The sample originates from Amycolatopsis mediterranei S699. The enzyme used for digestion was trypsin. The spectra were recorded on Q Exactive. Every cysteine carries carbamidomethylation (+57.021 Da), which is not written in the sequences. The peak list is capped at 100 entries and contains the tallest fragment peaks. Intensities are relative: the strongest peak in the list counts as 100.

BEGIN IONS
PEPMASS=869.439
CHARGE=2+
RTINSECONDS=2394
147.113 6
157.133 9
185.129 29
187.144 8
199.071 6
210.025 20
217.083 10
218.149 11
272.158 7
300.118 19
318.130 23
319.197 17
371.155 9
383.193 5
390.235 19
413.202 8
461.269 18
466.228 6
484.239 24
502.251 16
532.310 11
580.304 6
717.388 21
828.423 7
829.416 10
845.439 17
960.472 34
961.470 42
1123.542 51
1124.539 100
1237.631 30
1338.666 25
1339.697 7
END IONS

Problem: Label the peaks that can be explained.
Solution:
- y1, 147.113
- a2, 157.133
- b2, 185.129
- int(SE-H2O), 199.071
- int(SE), 217.083
- y2, 218.149
- b3, 272.158
- int(SET-H2O), 300.118
- int(SET), 318.130
- y3, 319.197
- b4-H2O, 383.193
- y4, 390.235
- y5, 461.269
- b5-H2O, 484.239
- b5, 502.251
- y6, 532.310
- y8, 717.388
- y9-NH3, 828.423
- y9, 845.439
- y10, 960.472
- y11, 1123.542

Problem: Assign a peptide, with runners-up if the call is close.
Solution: LASETIYDQGQAAATAK, 99%

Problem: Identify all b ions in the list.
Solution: b2, b3 and b5.

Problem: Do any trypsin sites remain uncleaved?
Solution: Zero.